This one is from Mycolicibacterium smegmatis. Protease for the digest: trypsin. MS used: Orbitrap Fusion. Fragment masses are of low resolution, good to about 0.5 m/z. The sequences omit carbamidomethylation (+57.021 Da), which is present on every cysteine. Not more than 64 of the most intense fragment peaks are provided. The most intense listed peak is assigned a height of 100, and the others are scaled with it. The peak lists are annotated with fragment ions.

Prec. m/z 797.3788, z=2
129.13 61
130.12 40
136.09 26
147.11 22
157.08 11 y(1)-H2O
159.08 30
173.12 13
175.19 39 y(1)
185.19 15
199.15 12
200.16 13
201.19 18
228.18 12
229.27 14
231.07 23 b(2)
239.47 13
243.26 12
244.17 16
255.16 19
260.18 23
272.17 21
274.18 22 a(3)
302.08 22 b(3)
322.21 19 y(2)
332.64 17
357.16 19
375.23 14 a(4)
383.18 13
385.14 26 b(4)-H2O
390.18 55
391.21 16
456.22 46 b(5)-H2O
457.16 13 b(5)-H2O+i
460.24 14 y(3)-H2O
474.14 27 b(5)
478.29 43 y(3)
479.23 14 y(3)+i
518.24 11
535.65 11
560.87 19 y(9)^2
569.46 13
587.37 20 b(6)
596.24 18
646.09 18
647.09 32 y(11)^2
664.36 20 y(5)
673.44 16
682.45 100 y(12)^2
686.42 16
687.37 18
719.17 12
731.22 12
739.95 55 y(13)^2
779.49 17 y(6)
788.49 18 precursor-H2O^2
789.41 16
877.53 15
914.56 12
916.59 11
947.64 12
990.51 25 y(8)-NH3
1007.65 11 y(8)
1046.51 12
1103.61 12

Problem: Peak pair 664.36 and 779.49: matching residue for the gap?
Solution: For a gap of 115.13, the match is aspartate (D), with residue mass 115.03.

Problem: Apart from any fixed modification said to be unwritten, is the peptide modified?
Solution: None to report.

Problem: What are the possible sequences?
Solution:
- DDATAILDDADRFR: 99%

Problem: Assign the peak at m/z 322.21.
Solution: m/z 322.21 is labelled y(2), which refers to the last 2 residues (FR), charge 1+.

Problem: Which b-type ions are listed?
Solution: b2, b3, b5 and b6.

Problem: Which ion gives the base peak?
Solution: That peak, m/z 682.45, is y(12)^2: the last 12 residues (ATAILDDADRFR), charge 2+.